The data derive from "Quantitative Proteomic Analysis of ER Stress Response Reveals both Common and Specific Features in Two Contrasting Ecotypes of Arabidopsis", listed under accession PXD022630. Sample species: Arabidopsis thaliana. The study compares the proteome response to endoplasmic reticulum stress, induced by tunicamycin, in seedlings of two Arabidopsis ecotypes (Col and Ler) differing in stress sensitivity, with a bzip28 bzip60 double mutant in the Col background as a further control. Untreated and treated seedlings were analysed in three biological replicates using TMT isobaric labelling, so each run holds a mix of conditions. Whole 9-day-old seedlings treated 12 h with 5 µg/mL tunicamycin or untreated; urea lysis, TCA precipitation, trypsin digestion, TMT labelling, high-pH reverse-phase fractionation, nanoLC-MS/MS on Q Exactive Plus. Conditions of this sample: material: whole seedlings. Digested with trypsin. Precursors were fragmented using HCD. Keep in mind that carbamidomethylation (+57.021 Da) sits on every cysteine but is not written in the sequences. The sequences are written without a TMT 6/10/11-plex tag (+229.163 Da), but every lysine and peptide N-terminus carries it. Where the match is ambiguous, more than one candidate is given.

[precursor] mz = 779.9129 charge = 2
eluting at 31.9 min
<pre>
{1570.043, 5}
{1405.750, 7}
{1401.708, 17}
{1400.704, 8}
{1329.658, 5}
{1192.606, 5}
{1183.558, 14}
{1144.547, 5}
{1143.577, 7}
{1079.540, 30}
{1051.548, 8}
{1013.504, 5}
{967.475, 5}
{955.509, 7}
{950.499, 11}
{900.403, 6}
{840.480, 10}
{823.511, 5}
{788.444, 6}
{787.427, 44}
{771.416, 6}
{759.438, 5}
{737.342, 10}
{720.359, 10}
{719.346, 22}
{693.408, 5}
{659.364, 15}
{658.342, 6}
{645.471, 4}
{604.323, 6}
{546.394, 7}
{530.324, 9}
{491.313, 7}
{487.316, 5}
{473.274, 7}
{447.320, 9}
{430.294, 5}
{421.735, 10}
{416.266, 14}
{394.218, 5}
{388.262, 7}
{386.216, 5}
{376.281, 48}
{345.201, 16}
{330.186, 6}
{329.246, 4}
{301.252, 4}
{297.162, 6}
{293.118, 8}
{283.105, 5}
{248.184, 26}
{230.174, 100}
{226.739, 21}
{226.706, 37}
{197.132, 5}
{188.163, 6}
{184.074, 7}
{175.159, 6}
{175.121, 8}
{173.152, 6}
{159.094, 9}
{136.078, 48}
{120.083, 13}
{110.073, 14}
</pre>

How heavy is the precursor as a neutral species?
1557.811 Da = 2 × (m/z − 1.00728).

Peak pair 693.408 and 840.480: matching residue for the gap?
The gap is 147.072, which matches phenylalanine (F), residue mass 147.068.

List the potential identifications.
WGMDFTTDK [very strong, 99%]

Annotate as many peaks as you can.
* 376.281 = y1
* 491.313 = y2
* 693.408 = y4
* 840.480 = y5
* 955.509 = y6
* 1143.577 = y8
* 416.266 = b1
* 473.274 = b2
* 604.323 = b3
* 719.346 = b4
* 967.475 = b6
* 1183.558 = b8
* 388.262 = a1
* 771.416 = precursor-NH3++
* 120.083 = F immonium
* 159.094 = W immonium
* 230.174 = whole tag
* 720.359 = b4 M+1

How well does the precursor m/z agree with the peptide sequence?
+13.4 ppm, based on a calculated m/z of 779.9024.

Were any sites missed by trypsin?
No, none.

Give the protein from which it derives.
Small ribosomal subunit protein eS1z (RPS3AA, Q9CAV0), residues 101 to 109; the same sequence is also encoded elsewhere (other genes: 1).